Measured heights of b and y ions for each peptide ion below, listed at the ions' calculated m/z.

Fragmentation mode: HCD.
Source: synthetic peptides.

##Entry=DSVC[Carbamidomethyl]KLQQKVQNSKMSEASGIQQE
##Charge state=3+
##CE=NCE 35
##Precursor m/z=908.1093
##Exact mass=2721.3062
#mz, Relative [%], assignment
148.060, 100, y1
203.066, 43, b2
276.119, 87, y2
302.135, 38, b3
404.178, 25, y3
462.165, 42, b4
590.260, 23, b5
593.816, 13, b10(2+)
703.344, 80, b6
758.383, 33, b13(2+)
822.430, 26, b14(2+)
831.403, 48, b7
931.467, 16, b16(2+)
959.461, 32, b8
995.988, 29, b17(2+)
1031.506, 22, b18(2+)
1087.556, 31, b9
1103.533, 48, b20(2+)
1160.075, 24, b21(2+)
END

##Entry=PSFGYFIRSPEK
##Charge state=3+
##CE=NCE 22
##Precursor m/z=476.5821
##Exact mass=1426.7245
#mz, Relative [%], assignment
147.113, 10, y1
185.092, 16, b2
332.160, 1, b3
373.208, 1, y3
389.182, 1, b4
438.751, 1, y7(2+)
460.240, 2, y4
484.753, 2, b8(2+)
520.282, 3, y8(2+)
528.269, 1, b9(2+)
548.793, 18, y9(2+)
552.245, 3, b5
576.795, 1, b10(2+)
616.341, 2, y5
622.327, 71, y10(2+)
641.317, 23, b11(2+)
665.843, 100, y11(2+)
699.314, 1, b6
729.425, 2, y6
876.494, 2, y7
1039.557, 1, y8
1096.579, 1, y9
END

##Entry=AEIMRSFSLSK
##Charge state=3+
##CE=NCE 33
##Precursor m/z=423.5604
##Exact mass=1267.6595
#mz, Relative [%], assignment
147.113, 61, y1
201.087, 61, b2
217.634, 1, y4(2+)
234.145, 94, y2
314.171, 2, b3
347.229, 10, y3
412.735, 8, y7(2+)
434.261, 13, y4
478.255, 47, y8(2+)
534.797, 100, y9(2+)
599.318, 31, y10(2+)
601.313, 1, b5
668.361, 6, y6
688.345, 2, b6
824.462, 4, y7
955.503, 6, y8
1035.529, 1, b9
1068.587, 1, y9
END

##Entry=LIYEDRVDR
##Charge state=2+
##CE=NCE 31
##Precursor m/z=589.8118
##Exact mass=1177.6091
#mz, Relative [%], assignment
175.119, 100, y1
227.175, 31, b2
273.161, 70, y4(2+)
290.146, 6, y2
330.675, 32, y5(2+)
389.214, 9, y3
390.239, 4, b3
395.196, 4, y6(2+)
476.728, 27, y7(2+)
519.281, 1, b4
533.270, 21, y8(2+)
545.315, 13, y4
634.308, 7, b5
660.342, 3, y5
789.385, 1, y6
790.409, 6, b6
889.478, 1, b7
952.448, 13, y7
1004.505, 93, b8
END